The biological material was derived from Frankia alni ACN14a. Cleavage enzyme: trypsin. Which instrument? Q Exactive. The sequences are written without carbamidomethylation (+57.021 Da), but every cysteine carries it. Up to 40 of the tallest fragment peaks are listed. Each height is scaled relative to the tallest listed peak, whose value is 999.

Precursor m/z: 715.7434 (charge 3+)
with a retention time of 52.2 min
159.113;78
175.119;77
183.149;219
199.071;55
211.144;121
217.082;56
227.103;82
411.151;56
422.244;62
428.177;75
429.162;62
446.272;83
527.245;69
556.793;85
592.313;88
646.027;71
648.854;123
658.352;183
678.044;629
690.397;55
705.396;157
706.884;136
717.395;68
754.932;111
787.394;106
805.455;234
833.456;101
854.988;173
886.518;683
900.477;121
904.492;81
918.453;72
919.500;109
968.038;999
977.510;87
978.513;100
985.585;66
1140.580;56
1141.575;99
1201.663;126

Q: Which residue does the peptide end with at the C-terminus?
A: Arginine, R.

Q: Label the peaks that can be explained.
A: 175.12: y1 | 422.24: y8 2+ | 556.79: y11 2+ | 592.31: y12 2+ | 648.85: y13 2+ | 705.40: y14 2+ | 754.93: y15 2+ | 805.46: y16 2+ | 854.99: y17 2+ | 968.04: y19 2+ | 678.04: y20 3+ | 211.14: b2 | 183.15: a2 | 227.10: int(PE)

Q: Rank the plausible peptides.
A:
- LPPEVTVLLAPGDRPSTAVGR	90%
Probably mixed in: KVVDFAGPYYVAGQSIMVAK, charge 3, m/z 715.05; its peaks: 717.40: b7 | 833.46: y8 | 904.49: y9 | 977.51: b9 | 1140.58: b10